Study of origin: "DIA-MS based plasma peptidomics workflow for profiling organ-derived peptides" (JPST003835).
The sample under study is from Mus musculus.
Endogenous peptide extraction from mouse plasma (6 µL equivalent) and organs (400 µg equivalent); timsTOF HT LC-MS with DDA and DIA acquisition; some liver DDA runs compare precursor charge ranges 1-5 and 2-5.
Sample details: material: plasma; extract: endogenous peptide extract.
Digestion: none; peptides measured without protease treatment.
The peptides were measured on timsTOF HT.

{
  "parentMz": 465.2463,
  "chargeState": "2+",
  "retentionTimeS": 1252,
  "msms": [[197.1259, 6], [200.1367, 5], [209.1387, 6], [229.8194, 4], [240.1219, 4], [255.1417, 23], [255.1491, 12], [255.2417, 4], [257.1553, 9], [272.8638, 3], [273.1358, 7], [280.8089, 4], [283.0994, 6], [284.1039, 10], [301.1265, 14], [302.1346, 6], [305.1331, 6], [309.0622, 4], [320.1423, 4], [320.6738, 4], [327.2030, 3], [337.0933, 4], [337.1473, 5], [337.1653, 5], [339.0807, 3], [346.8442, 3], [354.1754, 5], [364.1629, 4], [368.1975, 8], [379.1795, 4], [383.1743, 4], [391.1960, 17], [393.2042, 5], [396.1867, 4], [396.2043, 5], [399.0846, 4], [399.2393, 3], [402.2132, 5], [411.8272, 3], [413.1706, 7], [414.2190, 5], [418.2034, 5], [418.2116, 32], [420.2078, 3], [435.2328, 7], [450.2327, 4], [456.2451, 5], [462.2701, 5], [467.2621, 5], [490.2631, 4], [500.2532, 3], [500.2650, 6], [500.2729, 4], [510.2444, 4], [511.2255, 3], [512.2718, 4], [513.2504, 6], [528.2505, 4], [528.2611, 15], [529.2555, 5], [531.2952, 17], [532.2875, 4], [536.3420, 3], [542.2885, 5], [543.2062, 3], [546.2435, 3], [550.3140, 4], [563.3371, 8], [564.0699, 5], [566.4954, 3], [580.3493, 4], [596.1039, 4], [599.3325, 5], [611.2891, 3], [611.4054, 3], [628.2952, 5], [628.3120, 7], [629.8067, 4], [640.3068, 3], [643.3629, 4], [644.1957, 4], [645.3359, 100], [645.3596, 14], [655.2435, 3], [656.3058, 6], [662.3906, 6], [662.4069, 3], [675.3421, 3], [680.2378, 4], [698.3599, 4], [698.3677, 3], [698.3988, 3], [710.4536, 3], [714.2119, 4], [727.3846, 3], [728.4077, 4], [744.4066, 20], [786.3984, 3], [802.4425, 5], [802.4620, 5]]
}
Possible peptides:
#1 GGAVNLYHV [very high]
Molecular formula: C42H64N12O12 | Monoisotopic mass: 928.4767 Da | Matched intensity: 37% | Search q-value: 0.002 | Observed mass: 928.478 Da | Order taken from the database: G1-A3, H8-V9
Peak labels: 255.1417 is y2, 418.2116 is y3, 531.2952 is y4, 645.3359 is y5, 744.4066 is y6, 675.3421 is b7, 628.3120 is y5-NH3, 727.3846 is y6-NH3, 456.2451 is p-H2O^2+, 327.2030 is internal-VNL, 391.1960 is internal-NLY, 490.2631 is internal-VNLY, 528.2611 is internal-NLYH